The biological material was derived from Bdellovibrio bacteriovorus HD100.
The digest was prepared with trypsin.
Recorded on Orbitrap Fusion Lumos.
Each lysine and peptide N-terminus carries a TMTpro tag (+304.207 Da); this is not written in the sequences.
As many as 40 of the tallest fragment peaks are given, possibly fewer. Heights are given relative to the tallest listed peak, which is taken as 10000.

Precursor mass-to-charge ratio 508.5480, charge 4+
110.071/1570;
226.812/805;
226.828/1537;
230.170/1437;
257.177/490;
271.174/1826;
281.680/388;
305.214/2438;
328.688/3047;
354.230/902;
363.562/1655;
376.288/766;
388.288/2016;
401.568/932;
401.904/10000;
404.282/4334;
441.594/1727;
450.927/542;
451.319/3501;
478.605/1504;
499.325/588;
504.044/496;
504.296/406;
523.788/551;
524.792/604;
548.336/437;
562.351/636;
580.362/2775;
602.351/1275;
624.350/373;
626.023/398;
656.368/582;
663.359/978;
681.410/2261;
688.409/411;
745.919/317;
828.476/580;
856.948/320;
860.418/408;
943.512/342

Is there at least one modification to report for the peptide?
No, none.

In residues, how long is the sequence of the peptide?
Number of residues: 9.

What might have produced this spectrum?
VHDKDFTEK
Assignment confidence: 99%

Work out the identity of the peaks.
451.319 (y1), 580.362 (y2), 681.410 (y3), 828.476 (y4), 943.512 (y5), 688.409 (y6^2+), 745.919 (y7^2+), 404.282 (b1), 271.174 (b2^2+), 656.368 (b3), 328.688 (b3^2+), 363.562 (b4^3+), 602.351 (b5^2+), 401.904 (b5^3+), 450.927 (b6^3+), 562.351 (y2-18), 281.680 (y2-18^2+), 376.288 (a1), 504.044 (prec-18^4+), 548.336 (int DK), 663.359 (int DKD), 110.071 (imm(H)), 305.214 (tag ion), 504.296 (prec-18^4+ 13C)